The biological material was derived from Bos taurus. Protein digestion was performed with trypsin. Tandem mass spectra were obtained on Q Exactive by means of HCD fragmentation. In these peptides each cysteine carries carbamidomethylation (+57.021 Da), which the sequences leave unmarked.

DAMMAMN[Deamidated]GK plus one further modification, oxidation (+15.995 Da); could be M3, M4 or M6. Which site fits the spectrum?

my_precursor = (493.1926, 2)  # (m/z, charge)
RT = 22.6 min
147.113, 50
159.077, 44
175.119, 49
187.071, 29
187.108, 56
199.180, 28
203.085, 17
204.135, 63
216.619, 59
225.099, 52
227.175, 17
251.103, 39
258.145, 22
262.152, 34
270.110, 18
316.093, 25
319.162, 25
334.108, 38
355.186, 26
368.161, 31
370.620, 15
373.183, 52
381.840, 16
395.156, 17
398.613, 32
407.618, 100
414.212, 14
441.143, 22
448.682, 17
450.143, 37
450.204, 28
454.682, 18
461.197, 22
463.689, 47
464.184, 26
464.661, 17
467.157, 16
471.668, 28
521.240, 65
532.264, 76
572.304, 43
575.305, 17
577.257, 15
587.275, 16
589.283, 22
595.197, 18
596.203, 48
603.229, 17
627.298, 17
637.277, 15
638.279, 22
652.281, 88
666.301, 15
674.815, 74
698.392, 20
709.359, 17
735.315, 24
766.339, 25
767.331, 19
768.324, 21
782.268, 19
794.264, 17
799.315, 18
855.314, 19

Take b3 at 334.108 and y6 at 652.281: this evidence fits M3 and not M4. When tested against b3 at 334.108, y5 at 521.240 and y6 at 652.281, the placement at M3 holds and the placement at M6 does not. Modified at M3: DAM[Oxidation]MAMN[Deamidated]GK.

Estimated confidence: almost certain, 99%
Ions assigned:
147.113: y1
204.135: y2
319.162: y3
450.204: y4
521.240: y5
652.281: y6
799.315: y7
187.071: b2
334.108: b3
187.108: y2-NH3
735.315: y7-CH4SO
270.110: b3-CH4SO
316.093: b3-H2O
603.229: b6-CH4SO
159.077: a2
461.197: precursor-CH4SO²⁺